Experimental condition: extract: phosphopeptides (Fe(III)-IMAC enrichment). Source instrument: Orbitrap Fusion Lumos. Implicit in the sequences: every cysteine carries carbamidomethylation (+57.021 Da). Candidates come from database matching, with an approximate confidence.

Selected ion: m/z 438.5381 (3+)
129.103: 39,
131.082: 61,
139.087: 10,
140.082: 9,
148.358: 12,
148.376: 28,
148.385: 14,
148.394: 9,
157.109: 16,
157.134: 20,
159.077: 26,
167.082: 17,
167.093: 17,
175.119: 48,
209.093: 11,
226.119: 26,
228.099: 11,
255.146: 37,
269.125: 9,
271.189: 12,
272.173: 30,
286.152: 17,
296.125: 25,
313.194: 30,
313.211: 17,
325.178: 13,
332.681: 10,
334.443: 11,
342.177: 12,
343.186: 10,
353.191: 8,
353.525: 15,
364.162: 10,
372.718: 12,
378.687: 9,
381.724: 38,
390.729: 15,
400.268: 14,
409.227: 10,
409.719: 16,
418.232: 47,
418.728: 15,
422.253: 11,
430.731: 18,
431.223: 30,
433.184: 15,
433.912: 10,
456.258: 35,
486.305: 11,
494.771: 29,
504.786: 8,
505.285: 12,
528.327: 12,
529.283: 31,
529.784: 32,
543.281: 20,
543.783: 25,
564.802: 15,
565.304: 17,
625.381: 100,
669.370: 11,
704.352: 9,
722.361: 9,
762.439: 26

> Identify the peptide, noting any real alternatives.
SAS(+79.97)PEHPQKPR
Probability correct: 0.99

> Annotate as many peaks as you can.
a(2) at 131.082, y(1)-H2O at 157.109, b(2) at 159.077, y(1) at 175.119, int(PQ) at 226.119, b(3)-H3PO4 at 228.099, y(2)-NH3 at 255.146, y(2) at 272.173, y(5) 2+ at 313.194, int(PEH) at 364.162, y(6) 2+ at 381.724, y(3) at 400.268, y(8) 2+ at 494.771, y(4) at 528.327, y(9)-H3PO4 2+ at 529.283, y(9)-H3PO4 2+ isotope at 529.784, y(10)-H3PO4 2+ at 564.802, y(10)-H3PO4 2+ isotope at 565.304, y(5) at 625.381, y(6) at 762.439

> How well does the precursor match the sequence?
Against the calculated m/z of 438.5381, the error is 0.0 ppm.

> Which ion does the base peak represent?
Identity of m/z 625.381: y(5) - the last 5 residues (PQKPR), charge 1+.

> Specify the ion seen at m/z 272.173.
The signal at m/z 272.173 corresponds to y(2), namely the last 2 residues (PR), charge 1+.